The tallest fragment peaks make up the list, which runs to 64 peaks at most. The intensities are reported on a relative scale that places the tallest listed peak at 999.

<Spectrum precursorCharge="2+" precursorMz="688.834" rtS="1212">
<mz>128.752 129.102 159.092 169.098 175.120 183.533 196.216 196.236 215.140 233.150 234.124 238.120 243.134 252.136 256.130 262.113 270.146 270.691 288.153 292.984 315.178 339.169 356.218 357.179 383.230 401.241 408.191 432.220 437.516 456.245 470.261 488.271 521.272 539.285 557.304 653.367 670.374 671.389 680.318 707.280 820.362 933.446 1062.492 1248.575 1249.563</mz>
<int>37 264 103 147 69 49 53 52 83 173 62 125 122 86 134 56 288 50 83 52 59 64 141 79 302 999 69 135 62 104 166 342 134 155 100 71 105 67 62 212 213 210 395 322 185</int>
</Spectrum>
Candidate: KWELIC[+57.0215]DQER (confidence 99%)
Modified residues: carbamidomethylation on C6
Calculated monoisotopic mass: 1375.6554 Da
Explained intensity: 31%
Bonds covered: 7 of 9
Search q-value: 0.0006
Precursor neutral mass: 1375.653 Da
Annotated peaks:
- W immonium, 159.092
- y1, 175.120
- b2, 315.178
- internal-ELI, 356.218
- y3, 432.220
- b4, 557.304
- b5-NH3, 653.367
- precursor-NH3(2+), 680.318
- y5, 707.280
- y6, 820.362
- y7, 933.446
- y8, 1062.492
- y9, 1248.575

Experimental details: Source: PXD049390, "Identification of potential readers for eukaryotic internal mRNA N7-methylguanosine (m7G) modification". The sample was taken from Homo sapiens. The study looks for proteins that preferentially bind internal N7-methylguanosine (m7G) in mRNA. Biotinylated in vitro transcribed RNA probes carrying unmodified G or m7G were incubated with HepG2 cell lysate, and the streptavidin pull-downs were analysed by gel-fractionated protein mass spectrometry, one sample per probe split into 10 gel bands. Recorded for this sample: strain: HepG2; material: cell lysate; extract: biotinylated RNA probe streptavidin pull-down; fraction: gel band 02. Cleaved with trypsin. Instrument of acquisition: Orbitrap Fusion Lumos.